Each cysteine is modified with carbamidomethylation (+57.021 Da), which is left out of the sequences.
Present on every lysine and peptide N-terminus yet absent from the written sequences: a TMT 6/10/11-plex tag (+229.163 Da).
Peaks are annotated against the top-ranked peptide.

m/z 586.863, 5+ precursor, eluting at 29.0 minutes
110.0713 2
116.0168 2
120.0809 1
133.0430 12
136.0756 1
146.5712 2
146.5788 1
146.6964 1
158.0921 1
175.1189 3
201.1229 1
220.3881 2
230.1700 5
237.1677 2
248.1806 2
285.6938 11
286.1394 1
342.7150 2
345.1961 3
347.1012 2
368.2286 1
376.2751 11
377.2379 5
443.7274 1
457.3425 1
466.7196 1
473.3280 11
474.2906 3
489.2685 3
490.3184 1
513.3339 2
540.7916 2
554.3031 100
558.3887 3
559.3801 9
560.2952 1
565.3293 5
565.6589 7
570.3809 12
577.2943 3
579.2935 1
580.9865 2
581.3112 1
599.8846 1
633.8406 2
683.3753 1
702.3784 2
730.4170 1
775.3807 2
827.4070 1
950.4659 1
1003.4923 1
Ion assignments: 133.04 imm C(cam); 230.17 cleaved tag; 237.17 y2²⁺; 285.69 y3²⁺; 347.10 internal CAD; 376.28 y1; 473.33 y2; 489.27 b2; 570.38 y3; 702.38 b4; 730.42 y4; 950.47 b6
Suggested sequence: MQVNTM(+15.99)DCQGCGNCADICPPK [90%]
PTMs: oxidation on M6 | Explained intensity: 29% | Bonds covered: 7 of 20 | Observed mass: 2929.279 Da | Order not fixed by the main ion series: M1-Q2, V3-N4, T5-M6, D7-I17

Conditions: The analysed material came from Oceanidesulfovibrio marinus. Peptides were produced with trypsin as the protease. Data were collected with HCD fragmentation on Q Exactive Plus.